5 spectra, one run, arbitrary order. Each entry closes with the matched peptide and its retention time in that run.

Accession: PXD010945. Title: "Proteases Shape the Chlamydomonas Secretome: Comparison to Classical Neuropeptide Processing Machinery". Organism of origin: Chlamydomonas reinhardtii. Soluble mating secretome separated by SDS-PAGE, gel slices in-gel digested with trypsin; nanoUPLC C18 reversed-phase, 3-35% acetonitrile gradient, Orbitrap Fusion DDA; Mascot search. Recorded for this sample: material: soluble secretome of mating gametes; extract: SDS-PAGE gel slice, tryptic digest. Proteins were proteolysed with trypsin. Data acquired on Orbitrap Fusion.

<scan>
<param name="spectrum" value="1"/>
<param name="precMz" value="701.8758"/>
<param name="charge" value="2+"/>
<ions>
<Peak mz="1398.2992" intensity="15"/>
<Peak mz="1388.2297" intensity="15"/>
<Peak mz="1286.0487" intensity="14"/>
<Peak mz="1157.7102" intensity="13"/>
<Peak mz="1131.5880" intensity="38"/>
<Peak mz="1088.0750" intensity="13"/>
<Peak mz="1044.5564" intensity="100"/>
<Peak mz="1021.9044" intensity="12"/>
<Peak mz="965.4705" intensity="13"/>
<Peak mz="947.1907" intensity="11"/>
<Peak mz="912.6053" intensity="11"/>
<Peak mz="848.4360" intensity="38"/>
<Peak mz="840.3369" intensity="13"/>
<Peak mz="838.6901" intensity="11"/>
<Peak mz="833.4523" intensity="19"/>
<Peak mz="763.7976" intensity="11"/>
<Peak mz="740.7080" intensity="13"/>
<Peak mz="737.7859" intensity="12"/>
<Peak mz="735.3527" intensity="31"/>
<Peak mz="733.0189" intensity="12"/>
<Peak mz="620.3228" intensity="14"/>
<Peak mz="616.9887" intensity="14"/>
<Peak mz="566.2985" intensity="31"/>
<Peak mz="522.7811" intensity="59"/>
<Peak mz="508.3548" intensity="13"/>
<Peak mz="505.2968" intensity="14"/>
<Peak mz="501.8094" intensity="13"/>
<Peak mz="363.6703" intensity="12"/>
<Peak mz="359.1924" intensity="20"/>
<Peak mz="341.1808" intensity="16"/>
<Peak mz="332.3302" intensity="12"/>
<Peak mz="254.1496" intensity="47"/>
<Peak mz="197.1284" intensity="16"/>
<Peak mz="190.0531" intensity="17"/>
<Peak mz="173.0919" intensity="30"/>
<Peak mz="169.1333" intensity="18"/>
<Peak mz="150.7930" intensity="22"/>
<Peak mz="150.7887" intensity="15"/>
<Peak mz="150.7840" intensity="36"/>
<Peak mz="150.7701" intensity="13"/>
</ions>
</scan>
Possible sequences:
#1 ATVSPVLDDGSTIK (99%)
Annotated peaks:
m/z 1044.56: y10
m/z 522.78: y10^2
m/z 254.15: b3-18
m/z 848.44: y8
m/z 1131.59: y11
m/z 735.35: y7
m/z 566.30: y11^2
m/z 173.09: b2
m/z 359.19: b4
m/z 169.13: int. PV-28
m/z 341.18: b4-18
m/z 197.13: int. PV
m/z 620.32: y6
m/z 505.30: y5
Retention time: 63.4 min

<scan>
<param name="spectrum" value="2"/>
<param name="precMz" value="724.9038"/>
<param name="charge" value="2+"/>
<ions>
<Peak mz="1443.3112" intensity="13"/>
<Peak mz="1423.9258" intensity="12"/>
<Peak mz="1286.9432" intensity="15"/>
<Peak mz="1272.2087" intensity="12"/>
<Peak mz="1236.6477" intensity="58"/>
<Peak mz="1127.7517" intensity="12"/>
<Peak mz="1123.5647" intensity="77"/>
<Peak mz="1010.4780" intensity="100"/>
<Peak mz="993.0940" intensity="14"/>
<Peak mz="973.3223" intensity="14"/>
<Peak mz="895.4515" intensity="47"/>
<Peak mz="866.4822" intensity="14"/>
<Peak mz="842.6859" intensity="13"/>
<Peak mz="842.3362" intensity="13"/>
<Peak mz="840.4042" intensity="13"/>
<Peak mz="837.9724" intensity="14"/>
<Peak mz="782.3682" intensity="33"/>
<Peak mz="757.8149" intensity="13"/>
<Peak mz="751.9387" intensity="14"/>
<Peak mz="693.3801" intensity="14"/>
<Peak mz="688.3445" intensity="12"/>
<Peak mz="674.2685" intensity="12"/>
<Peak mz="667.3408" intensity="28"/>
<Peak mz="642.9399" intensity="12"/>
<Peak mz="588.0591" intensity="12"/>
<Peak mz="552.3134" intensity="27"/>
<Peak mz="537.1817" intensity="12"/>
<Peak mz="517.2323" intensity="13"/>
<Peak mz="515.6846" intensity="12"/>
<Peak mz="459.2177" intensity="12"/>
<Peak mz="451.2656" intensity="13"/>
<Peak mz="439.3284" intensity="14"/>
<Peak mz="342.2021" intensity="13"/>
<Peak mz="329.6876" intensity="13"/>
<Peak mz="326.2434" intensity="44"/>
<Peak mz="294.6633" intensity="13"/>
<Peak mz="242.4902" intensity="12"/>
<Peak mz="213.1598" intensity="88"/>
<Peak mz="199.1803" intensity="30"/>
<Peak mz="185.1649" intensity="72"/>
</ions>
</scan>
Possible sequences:
#1 VLLLDLDDTLYR (99%)
Annotated peaks:
m/z 1010.48: y8
m/z 213.16: b2
m/z 1123.56: y9
m/z 185.16: a2
m/z 1236.65: y10
m/z 895.45: y7
m/z 326.24: b3
m/z 782.37: y6
m/z 667.34: y5
m/z 552.31: y4
m/z 439.33: b4
m/z 342.20: int. LLD
m/z 451.27: y3
Retention time: 112.3 min

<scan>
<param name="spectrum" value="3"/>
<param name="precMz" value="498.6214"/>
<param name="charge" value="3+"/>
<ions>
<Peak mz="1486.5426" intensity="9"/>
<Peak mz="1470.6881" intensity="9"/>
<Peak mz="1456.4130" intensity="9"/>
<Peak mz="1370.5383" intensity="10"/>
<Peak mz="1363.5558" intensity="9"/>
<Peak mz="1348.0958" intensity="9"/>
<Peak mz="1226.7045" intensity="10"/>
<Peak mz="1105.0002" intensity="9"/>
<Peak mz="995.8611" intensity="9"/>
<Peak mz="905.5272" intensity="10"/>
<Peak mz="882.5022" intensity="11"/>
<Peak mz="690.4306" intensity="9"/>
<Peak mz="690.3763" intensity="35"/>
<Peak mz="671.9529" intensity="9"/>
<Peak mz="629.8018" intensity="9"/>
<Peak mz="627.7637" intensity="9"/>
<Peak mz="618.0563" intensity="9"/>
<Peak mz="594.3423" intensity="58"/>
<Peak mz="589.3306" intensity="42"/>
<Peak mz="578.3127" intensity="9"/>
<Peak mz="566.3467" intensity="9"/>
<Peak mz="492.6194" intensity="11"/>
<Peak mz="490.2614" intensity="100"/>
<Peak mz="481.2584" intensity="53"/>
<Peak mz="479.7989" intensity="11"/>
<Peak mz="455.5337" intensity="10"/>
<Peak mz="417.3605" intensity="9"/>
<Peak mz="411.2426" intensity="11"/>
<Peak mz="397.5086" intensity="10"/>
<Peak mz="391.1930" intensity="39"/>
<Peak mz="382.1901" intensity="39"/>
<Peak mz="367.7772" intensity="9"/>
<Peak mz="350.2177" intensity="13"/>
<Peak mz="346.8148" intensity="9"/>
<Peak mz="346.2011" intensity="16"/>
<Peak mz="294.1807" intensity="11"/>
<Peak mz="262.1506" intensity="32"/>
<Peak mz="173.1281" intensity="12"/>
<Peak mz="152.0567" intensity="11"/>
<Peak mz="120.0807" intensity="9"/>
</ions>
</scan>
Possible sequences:
#1 MIHVIPLTVVESR (99%)
Annotated peaks:
m/z 490.26: y4
m/z 594.34: b5
m/z 481.26: b4
m/z 589.33: y5
m/z 391.19: y3
m/z 382.19: b3
m/z 690.38: y6
m/z 262.15: y2
m/z 346.20: b6^2
m/z 350.22: int. IHV
m/z 492.62: p-18^3
m/z 882.50: y8-18
m/z 905.53: b8
m/z 566.35: a5
Retention time: 93.6 min

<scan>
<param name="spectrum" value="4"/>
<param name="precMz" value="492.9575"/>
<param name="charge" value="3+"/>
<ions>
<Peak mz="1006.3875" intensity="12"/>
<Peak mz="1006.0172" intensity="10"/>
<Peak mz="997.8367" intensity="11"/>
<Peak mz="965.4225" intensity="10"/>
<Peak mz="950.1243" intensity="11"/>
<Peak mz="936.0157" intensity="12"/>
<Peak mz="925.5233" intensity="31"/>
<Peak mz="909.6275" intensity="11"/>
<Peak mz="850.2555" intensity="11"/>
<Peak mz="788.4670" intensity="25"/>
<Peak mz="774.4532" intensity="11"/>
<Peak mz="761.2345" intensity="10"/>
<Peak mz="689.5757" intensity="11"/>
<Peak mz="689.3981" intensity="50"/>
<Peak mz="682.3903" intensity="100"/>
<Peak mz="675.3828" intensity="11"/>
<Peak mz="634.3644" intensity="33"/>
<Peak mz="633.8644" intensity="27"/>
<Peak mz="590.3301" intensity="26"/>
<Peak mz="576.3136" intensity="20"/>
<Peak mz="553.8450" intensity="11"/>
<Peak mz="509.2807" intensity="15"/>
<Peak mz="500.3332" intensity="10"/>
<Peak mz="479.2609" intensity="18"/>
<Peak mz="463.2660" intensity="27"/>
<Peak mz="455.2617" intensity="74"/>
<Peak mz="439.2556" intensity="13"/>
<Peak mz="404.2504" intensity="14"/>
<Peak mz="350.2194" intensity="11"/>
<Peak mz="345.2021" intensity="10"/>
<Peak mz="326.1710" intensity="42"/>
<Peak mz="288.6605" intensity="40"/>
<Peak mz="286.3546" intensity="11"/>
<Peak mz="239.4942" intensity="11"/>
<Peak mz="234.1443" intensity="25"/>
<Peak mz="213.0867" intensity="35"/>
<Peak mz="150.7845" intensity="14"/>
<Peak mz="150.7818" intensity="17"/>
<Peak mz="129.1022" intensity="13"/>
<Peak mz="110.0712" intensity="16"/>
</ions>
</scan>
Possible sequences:
#1 LPDLLHVVWGLSK (99%)
Annotated peaks:
m/z 682.39: y12^2
m/z 455.26: y12^3
m/z 689.40: b6
m/z 326.17: b3
m/z 213.09: int. PD
m/z 634.36: y11^2 13C
m/z 925.52: y8
m/z 463.27: y8^2
m/z 633.86: y11^2
m/z 590.33: y5
m/z 234.14: y2
m/z 788.47: b7
m/z 576.31: int. PDLLH
m/z 479.26: int. DLLH
m/z 110.07: imm H
m/z 404.25: y4
m/z 439.26: b4
m/z 129.10: y1-18
m/z 350.22: int. LHV
m/z 675.38: int. PDLLHV
m/z 345.20: b6^2
Retention time: 117.8 min

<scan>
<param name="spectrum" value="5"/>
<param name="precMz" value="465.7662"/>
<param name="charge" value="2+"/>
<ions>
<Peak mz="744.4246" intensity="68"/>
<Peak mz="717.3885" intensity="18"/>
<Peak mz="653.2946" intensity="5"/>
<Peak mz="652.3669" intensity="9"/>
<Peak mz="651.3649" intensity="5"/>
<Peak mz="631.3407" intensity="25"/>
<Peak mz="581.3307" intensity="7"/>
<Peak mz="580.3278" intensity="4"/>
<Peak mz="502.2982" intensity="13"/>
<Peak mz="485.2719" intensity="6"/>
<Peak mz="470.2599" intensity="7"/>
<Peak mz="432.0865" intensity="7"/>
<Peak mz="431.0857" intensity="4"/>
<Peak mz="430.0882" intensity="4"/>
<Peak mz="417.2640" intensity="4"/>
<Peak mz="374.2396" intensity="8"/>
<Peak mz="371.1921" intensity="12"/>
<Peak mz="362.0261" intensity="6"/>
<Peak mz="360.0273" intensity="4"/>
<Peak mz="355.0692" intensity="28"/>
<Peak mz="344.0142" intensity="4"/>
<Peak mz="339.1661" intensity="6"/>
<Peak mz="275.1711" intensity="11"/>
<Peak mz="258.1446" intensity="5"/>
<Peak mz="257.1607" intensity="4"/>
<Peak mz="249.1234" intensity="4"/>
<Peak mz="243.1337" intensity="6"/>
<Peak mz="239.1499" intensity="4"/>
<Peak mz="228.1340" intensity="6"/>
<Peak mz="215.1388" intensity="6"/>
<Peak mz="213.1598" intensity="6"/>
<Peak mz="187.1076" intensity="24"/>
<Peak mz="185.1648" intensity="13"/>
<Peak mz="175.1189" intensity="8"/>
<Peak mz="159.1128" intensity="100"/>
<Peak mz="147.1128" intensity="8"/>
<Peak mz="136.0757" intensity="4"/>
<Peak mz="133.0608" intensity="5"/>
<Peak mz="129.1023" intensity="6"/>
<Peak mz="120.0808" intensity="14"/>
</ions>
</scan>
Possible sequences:
#1 SVLEQVQK (99%)
Annotated peaks:
m/z 159.11: a2
m/z 744.42: y6
m/z 631.34: y5
m/z 187.11: b2
m/z 185.16: int. VL-28
m/z 502.30: y4
m/z 371.19: int. LEQ
m/z 275.17: y2
m/z 147.11: y1
m/z 374.24: y3
m/z 470.26: int. VLEQ
m/z 228.13: int. QV
m/z 485.27: y4-17
m/z 129.10: y1-18
m/z 215.14: int. LE-28
m/z 243.13: int. LE
m/z 213.16: int. VL
m/z 258.14: y2-17
m/z 257.16: y2-18
Retention time: 41.1 min